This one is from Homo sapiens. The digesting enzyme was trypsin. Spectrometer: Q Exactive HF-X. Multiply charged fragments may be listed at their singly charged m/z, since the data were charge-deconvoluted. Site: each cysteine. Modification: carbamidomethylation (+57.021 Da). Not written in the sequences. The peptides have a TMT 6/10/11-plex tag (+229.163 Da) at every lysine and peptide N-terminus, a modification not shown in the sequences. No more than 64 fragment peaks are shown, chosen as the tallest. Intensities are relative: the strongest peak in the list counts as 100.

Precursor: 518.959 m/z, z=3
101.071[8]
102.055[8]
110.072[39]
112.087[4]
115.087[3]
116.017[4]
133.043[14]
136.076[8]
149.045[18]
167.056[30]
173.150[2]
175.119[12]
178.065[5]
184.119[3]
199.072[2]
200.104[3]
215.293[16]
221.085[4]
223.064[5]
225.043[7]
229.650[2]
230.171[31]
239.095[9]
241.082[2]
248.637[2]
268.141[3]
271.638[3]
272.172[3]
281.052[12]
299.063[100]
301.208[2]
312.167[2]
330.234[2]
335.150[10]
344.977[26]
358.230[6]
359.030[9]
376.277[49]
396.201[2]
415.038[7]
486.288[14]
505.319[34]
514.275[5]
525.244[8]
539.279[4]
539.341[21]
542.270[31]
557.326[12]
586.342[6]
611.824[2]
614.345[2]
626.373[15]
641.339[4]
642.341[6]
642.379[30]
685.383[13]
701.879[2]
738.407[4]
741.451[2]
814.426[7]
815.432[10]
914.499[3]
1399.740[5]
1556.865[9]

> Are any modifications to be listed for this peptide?
No, none to report.

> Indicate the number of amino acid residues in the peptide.
Length: 9 residues.

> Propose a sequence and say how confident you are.
QQAQEVHEK (0.99)

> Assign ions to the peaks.
101.071: Imm-Q, 102.055: Imm-E, 110.072: Imm-H, 230.171: cleaved tag, 330.234: a1+, 358.230: b1+, 376.277: y1+, 486.288: b2+, 505.319: y2+, 557.326: b3+, 642.379: y3+, 685.383: b4+, 741.451: y4+, 814.426: b5+

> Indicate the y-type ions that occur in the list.
y1, y2, y3 and y4.

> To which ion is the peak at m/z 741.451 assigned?
Identity of m/z 741.451: y4+ - the last 4 residues (VHEK), charge 1+.